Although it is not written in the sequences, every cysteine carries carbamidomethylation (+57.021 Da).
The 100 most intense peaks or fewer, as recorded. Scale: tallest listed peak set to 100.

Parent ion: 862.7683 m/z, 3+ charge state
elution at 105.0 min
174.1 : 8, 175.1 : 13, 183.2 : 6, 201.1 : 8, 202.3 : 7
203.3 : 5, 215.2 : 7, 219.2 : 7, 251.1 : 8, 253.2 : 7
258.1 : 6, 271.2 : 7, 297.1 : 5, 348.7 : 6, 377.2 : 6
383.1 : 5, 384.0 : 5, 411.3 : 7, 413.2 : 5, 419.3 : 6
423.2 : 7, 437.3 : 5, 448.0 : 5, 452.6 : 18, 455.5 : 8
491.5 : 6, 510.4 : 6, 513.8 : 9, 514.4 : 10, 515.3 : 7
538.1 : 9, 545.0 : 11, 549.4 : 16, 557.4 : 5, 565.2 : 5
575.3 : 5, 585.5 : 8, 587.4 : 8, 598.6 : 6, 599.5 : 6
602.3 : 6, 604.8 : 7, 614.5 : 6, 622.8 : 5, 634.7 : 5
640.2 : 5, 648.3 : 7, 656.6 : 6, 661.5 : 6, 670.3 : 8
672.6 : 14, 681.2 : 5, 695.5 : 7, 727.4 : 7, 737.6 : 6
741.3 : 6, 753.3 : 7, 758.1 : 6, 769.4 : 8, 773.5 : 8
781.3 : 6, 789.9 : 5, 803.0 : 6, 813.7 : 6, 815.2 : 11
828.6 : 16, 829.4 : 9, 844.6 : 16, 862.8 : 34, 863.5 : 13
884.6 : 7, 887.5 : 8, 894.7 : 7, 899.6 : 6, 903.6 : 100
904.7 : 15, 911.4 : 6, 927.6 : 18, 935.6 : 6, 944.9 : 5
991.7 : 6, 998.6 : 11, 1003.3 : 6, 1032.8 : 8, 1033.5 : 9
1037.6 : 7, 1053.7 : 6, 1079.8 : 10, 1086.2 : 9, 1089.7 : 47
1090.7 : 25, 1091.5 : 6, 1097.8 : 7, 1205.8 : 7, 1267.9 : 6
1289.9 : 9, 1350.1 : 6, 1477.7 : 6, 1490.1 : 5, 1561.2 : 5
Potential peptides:
* PVSMGEAVGVVAAESIGEPGTQLTMR (0.99)
Modified residues: none; Chemical formula: C109H184N30O38S2; Precursor mass error: +0.1 ppm; Matched intensity: 34%; Bond coverage: 10 of 25; Protein's organism: Deinococcus radiodurans
Interpreted peaks: 175.1: y(1); 452.6: y(8)(2+); 672.6: b(7); 769.4: b(17)-H2O(2+); 781.3: y(15)(2+); 828.6: b(9); 829.4: b(9) isotope; 903.6: y(8); 904.7: y(8) isotope; 927.6: b(10); 998.6: a(11); 1032.8: y(9); 1079.8: b(12)-H2O; 1089.7: y(10); 1097.8: b(12); 1289.9: y(12); 1490.1: y(14)

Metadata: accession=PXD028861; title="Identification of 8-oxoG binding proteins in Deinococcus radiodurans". Organism(s): Deinococcus radiodurans R1 = ATCC 13939 = DSM 20539. Experimental condition: strain: R1 (ATCC 13939); material: whole-cell lysate; genotype: wild type; treatment: 8-oxoG-modified RNA bait; medium: TGY; time: harvested at OD600 0.8; extract: RNA affinity pull-down eluate. Enzymatic digestion was performed using trypsin. Fragmented using HCD. MS2 resolution: low (0.5 m/z tolerance).